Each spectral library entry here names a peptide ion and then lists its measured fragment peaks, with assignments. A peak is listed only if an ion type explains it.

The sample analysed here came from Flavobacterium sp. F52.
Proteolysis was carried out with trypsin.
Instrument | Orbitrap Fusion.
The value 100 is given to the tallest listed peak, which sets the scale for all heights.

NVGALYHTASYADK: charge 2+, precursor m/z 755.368
214.118 39 b2
333.171 15 y3
342.183 73 b4
583.267 21 y5
648.807 74 y12²⁺
649.312 98 y12²⁺ iso1
698.347 29 y13²⁺
746.853 100 precursor-NH3²⁺
856.435 12 b8
892.411 21 y8
927.466 15 b9
1055.482 30 y9
Probability correct: 99%

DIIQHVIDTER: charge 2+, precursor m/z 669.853
201.125 6 a2
229.120 5 b2
342.203 18 b3
365.193 2 internal-QHV
379.208 4 internal-IQH
388.182 3 y3-NH3
405.208 34 y3
435.226 27 y7²⁺
465.244 2 internal-HVID
470.259 12 b4
490.250 26 y8-H2O²⁺
490.744 25 y8-NH3²⁺
499.256 21 y8²⁺
520.237 28 y4
547.284 2 y9-NH3²⁺
555.798 30 y9²⁺
579.322 20 a5
607.318 39 b5
612.337 11 y10²⁺
612.839 11 y10²⁺ iso1
613.342 12 y10²⁺ iso2
633.318 71 y5
660.847 15 precursor-H2O²⁺
661.337 25 precursor-NH3²⁺
678.391 4 a6
706.384 29 b6
732.387 74 y6
819.470 9 b7
869.445 100 y7
934.502 10 b8
980.481 17 y8-NH3
997.503 48 y8
1110.581 17 y9
Probability correct: 99%

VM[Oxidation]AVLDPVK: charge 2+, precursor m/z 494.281
247.113 8 b2
318.147 12 b3
328.186 6 internal-VLD
343.236 36 y3
389.220 7 a4
412.747 14 y8-CH4SO²⁺
417.216 7 b4
444.745 11 y8²⁺
458.260 16 y4
462.281 14 precursor-CH4SO²⁺
485.764 9 precursor-NH3²⁺
571.344 26 y5
581.325 8 b6-CH4SO
670.411 28 y6
741.449 100 y7
824.487 9 y8-CH4SO
841.456 6 b8
888.486 26 y8
Probability correct: 99%

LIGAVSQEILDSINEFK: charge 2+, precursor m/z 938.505
284.196 57 b3
294.183 24 y2
297.154 16 internal-VSQ-H2O
315.168 19 internal-VSQ
327.240 26 a4
341.218 69 internal-IGAV
345.141 15 internal-SQE
355.233 61 b4
391.159 14 internal-NEF
423.223 15 y3
426.307 55 a5
454.303 94 b5
537.264 99 y4
541.335 19 b6
669.393 41 b7
711.861 28 y12²⁺
737.381 43 y6
761.385 14 y13²⁺
770.442 18 a8
780.419 16 b8-H2O
798.437 79 b8
816.404 32 y15-H2O²⁺
825.417 14 y15²⁺
852.405 59 y7
873.462 21 y16-NH3²⁺
881.959 31 y16²⁺
911.516 40 b9
929.501 34 precursor-H2O²⁺
930.003 84 precursor-NH3²⁺
965.495 100 y8
1078.567 49 y9
1422.717 18 y12
1423.715 23 y12 iso1
Probability correct: 99%